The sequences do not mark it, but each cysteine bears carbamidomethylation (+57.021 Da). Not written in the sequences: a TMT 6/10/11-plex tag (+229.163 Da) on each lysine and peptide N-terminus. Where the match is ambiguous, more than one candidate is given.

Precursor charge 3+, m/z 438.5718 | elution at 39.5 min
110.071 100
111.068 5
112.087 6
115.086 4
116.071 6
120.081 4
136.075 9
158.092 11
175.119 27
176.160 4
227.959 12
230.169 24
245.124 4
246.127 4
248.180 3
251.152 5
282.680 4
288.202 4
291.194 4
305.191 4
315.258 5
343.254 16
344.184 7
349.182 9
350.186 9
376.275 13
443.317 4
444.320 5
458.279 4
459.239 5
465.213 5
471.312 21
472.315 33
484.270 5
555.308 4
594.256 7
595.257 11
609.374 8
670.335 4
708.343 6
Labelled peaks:
- imm. H, 110.071
- y1, 175.119
- tag ion, 230.169
- b2, 471.312
- b1, 343.254
- y1-NH3, 158.092
- y3, 349.182
- imm. R-NH3, 112.087
- a1, 315.258
- internal-HL, 251.152
- a2, 443.317
- y2-NH3, 245.124
Likeliest peptide: IQHLEDSSR - strong
Mods: only the fixed ones | Precursor mass error: -0.2 ppm | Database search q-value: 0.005 | Protein: Titin (sls, Q9I7U4) | Protein positions: 1001-1009 | Protein's organism: Drosophila melanogaster | Precursor neutral mass: 1312.694 Da | Residues the ladder does not order: H3-D6

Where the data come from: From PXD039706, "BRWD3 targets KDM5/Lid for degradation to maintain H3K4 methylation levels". Sample source (organism): Drosophila melanogaster. The sample: material: embryos; time: 18-24 h after egg laying; extract: anti-HA immunoprecipitation; mixed conditions: BRWD3-HA IP and Oregon-R control IP, 3 replicates each. Digested with trypsin. The measurements used Orbitrap Fusion as the mass spectrometer and HCD for fragmentation.